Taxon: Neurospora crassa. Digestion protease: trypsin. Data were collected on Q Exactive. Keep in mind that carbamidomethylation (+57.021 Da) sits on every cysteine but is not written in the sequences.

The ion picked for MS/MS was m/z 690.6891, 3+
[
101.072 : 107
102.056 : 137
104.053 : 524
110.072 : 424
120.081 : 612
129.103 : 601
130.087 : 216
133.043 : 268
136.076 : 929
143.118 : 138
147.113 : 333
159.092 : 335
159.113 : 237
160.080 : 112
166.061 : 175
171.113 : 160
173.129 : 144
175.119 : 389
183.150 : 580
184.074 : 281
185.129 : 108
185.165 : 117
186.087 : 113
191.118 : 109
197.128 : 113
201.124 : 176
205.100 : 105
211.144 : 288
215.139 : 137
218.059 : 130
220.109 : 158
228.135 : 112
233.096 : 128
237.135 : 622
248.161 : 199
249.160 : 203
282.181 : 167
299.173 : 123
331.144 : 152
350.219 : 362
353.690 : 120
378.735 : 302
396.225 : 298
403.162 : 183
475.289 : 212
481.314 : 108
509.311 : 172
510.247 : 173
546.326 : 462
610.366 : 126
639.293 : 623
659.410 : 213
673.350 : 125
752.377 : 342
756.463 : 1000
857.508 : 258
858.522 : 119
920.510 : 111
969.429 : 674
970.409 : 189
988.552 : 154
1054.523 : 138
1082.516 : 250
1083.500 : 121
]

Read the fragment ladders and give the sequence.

The precursor has m/z 690.6891 and charge 3+, which gives a neutral mass of 2069.045 Da.

From the C-terminus, the y series, with water plus one proton (19.018) as its origin:
y1 147.113: +128.095 = K
y2 248.161: +101.048 = T
y4 475.289: +227.128 = perhaps A + R, or L/I + N, or Q + V (order unknown)
y5 546.326: +71.037 = A
y6 659.410: +113.084 = L/I
y7 756.463: +97.053 = P
y8 857.508: +101.045 = T
y9 988.552: +131.044 = M
MH+ exceeds the last y ion by 1081.50, corresponding to a gap, left open

Series: b; read from: N-terminus; start: a proton (1.007):
b2 237.135: +236.128 = perhaps H + V (order unknown)
b3 350.219: +113.084 = L/I
b4 510.247: +160.028 = C(+57.02)
b5 639.293: +129.046 = E
b6 752.377: +113.084 = L/I
b8 969.429: +217.052 = perhaps C(+57.02) + G (order unknown)
b9 1082.516: +113.087 = L/I

Together the steps give [236.128 Da]LCEL[217.052 Da]LMTPLA[227.128 Da]TK, with each open stretch written as its mass. L = Leu or Ile.

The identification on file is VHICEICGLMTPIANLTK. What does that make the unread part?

Gap 236.128 -> VH (236.127)
Gap 217.052 -> C[+57.0215]G (217.052)
Gap 227.128 -> NL (227.127)
Its calculated mass is 2069.047 Da, and the precursor gives 2069.045.

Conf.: near certain, 99%
What each peak is: 147.113 [y1], 248.161 [y2], 475.289 [y4], 546.326 [y5], 659.410 [y6], 756.463 [y7], 378.735 [y7++], 857.508 [y8], 988.552 [y9], 237.135 [b2], 350.219 [b3], 510.247 [b4], 639.293 [b5], 752.377 [b6], 969.429 [b8], 1082.516 [b9], 129.103 [y1-H2O], 130.087 [y1-NH3], 1054.523 [a9], 143.118 [int. GL-CO], 171.113 [int. GL], 183.150 [int. PI-CO], 185.129 [int. IA], 186.087 [int. AN], 197.128 [int. LT-H2O], 205.100 [int. MT-CO], 211.144 [int. PI], 215.139 [int. LT], 218.059 [int. CG], 228.135 [int. NL], 233.096 [int. MT], 282.181 [int. PIA], 299.173 [int. IAN], 331.144 [int. ICG], 396.225 [int. PIAN], 403.162 [int. ICE], 509.311 [int. PIANL], 102.056 [Imm-E], 104.053 [Imm-M], 110.072 [Imm-H], 133.043 [Imm-C(cam)]